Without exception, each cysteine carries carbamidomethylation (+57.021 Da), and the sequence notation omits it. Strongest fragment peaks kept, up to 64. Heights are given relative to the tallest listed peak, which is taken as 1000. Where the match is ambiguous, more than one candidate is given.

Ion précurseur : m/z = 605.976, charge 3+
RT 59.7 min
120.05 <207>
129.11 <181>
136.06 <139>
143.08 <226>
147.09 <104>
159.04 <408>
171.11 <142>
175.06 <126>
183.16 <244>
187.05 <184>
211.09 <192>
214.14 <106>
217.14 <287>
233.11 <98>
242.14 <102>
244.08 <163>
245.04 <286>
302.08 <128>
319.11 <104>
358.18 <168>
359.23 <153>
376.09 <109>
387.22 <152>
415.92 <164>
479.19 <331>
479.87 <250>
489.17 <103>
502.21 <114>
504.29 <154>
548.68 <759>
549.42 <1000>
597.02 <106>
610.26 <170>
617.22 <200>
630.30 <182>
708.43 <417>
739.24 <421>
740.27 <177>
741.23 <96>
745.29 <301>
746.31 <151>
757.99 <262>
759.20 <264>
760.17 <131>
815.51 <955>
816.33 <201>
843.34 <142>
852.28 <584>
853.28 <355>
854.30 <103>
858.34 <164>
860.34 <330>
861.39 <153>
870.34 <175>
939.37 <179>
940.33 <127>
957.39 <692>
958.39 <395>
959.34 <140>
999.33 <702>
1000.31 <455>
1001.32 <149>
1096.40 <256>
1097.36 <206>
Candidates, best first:
  SVDVSTLRDPEDDLVR: 99%
Modified residues: none; Elemental formula: C75H126N22O30; Matched intensity: 22%; Bond coverage: 9 of 15; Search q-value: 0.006; Source protein: Cytochrome b-c1 complex subunit Rieske, mitochondrial (A0A913X283); Observed mass: 1814.906 Da; Order not shown by the fragments: S1-V2, S5-R8, P10-E11, L14-V15
Assignments:
120.05 <207> <n/a>
129.11 <181> <n/a>
136.06 <139> <n/a>
143.08 <226> <n/a>
147.09 <104> <n/a>
159.04 <408> <a2>
171.11 <142> <n/a>
175.06 <126> <y1>
183.16 <244> <n/a>
187.05 <184> <b2>
211.09 <192> <n/a>
214.14 <106> <n/a>
217.14 <287> <n/a>
233.11 <98> <n/a>
242.14 <102> <n/a>
244.08 <163> <n/a>
245.04 <286> <n/a>
302.08 <128> <b3>
319.11 <104> <n/a>
358.18 <168> <n/a>
359.23 <153> <n/a>
376.09 <109> <n/a>
387.22 <152> <y3>
415.92 <164> <n/a>
479.19 <331> <n/a>
479.87 <250> <y8++>
489.17 <103> <n/a>
502.21 <114> <y4>
504.29 <154> <n/a>
548.68 <759> <n/a>
549.42 <1000> <n/a>
597.02 <106> <n/a>
610.26 <170> <n/a>
617.22 <200> <y5>
630.30 <182> <n/a>
708.43 <417> <y12++>
739.24 <421> <n/a>
740.27 <177> <n/a>
741.23 <96> <n/a>
745.29 <301> <n/a>
746.31 <151> <n/a>
757.99 <262> <y13++>
759.20 <264> <n/a>
760.17 <131> <n/a>
815.51 <955> <y14++>
816.33 <201> <n/a>
843.34 <142> <y7>
852.28 <584> <n/a>
853.28 <355> <n/a>
854.30 <103> <n/a>
858.34 <164> <b8>
860.34 <330> <n/a>
861.39 <153> <n/a>
870.34 <175> <n/a>
939.37 <179> <n/a>
940.33 <127> <n/a>
957.39 <692> <n/a>
958.39 <395> <n/a>
959.34 <140> <n/a>
999.33 <702> <n/a>
1000.31 <455> <n/a>
1001.32 <149> <n/a>
1096.40 <256> <n/a>
1097.36 <206> <n/a>

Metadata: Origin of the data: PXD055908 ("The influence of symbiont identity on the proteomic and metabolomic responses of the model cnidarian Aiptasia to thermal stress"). Material from Exaiptasia diaphana was analysed. Host fraction separated from symbionts by centrifugation, freeze-dried; proteins from metabolite-extraction pellet by filter-aided prep (SDC, reduction, alkylation, trypsin), C18 desalting; nanoLC C18 gradient, Orbitrap Fusion Lumos DDA top-20 HCD, ion-trap MS2. Conditions of this sample: material: host tissue fraction (symbionts removed). Digestion protease: trypsin. How were the spectra acquired? On Orbitrap Fusion Lumos, using HCD. Fragments were measured at unit resolution, so match them within 0.5 m/z.